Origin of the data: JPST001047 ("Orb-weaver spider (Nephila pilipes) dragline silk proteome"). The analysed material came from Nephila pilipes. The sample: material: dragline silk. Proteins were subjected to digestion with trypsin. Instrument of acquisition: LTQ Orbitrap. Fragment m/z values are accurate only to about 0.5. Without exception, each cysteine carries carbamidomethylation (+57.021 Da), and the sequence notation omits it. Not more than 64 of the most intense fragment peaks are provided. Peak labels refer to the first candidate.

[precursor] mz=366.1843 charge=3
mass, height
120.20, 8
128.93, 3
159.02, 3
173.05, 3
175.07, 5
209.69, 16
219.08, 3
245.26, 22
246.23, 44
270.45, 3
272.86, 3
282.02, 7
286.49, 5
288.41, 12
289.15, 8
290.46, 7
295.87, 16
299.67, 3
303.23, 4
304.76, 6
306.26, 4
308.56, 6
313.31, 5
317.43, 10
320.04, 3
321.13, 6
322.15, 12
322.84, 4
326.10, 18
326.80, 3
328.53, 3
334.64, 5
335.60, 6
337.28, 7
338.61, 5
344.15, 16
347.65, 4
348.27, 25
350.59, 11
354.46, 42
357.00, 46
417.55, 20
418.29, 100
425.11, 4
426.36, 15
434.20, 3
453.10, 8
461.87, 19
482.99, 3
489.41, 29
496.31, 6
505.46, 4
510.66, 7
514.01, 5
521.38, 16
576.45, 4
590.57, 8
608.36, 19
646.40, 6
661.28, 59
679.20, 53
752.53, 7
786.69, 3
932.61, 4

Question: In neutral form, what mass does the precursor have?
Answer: Computed: 1095.531 Da. Method: (m/z − 1.00728) × 3.

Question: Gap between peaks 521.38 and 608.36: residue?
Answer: That is a gap of 86.98, so it matches serine (S) (residue mass 87.03).

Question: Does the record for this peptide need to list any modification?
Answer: The answer is no.

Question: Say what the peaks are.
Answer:
120.20 → imm(F)
209.69 → y4^2
245.26 → y5^2
246.23 → y2
295.87 → b6-H2O^2
303.23 → b3
304.76 → b6^2
344.15 → y3-NH3
417.55 → b9-H2O^2
418.29 → y4
426.36 → b9^2
461.87 → y9^2 or b10^2
489.41 → y5
505.46 → y10^2
521.38 → b5
576.45 → y6
608.36 → b6

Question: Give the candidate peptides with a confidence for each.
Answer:
  SSKAFSAGDAR - near certain, 99%

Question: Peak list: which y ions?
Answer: y2, y4, y5, y6 and y10.

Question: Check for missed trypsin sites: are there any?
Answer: Missed sites: 1, after K3.

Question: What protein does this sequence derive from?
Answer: Uncharacterized protein (NPIL_72661, A0A8X6MMH5), residues 703 to 713.